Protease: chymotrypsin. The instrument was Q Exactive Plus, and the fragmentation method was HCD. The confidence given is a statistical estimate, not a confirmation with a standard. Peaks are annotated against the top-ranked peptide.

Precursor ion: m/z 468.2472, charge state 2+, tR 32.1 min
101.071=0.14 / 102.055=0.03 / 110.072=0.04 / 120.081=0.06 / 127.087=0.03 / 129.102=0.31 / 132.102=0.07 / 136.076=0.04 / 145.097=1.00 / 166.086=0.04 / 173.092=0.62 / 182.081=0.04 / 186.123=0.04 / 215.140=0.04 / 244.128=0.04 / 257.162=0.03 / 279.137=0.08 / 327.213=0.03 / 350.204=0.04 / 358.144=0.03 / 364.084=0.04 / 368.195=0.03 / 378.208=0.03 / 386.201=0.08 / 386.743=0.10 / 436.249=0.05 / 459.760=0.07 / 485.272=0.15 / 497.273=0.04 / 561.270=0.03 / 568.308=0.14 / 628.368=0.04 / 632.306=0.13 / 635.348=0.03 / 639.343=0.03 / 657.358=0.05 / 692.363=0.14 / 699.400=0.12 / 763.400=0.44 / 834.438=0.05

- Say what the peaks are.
  132.102 = y1, 279.137 = y2, 378.208 = y3, 635.348 = y5, 692.363 = y6, 763.400 = y7, 834.438 = y8, 173.092 = b2, 244.128 = b3, 657.358 = b7, 215.140 = y2-CH4SO, 628.368 = y6-CH4SO, 699.400 = y7-CH4SO, 639.343 = b7-H2O, 145.097 = a2, 436.249 = parent-CH4SO^2+, 186.123 = int(GK), 257.162 = int(AGK), 386.201 = int(AGKE), 102.055 = imm(E)

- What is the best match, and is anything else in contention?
  TAAGKEVM(+15.99)L (confidence 0.99)

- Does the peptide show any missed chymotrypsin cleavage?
  None present.

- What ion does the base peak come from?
  The peak at m/z 145.097 comes from a2, that is, the first 2 residues (TA), charge 1+, minus CO.

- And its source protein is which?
  ATP synthase F(1) complex subunit gamma, mitochondrial (ATP5F1C, P36542), residues 122 to 130.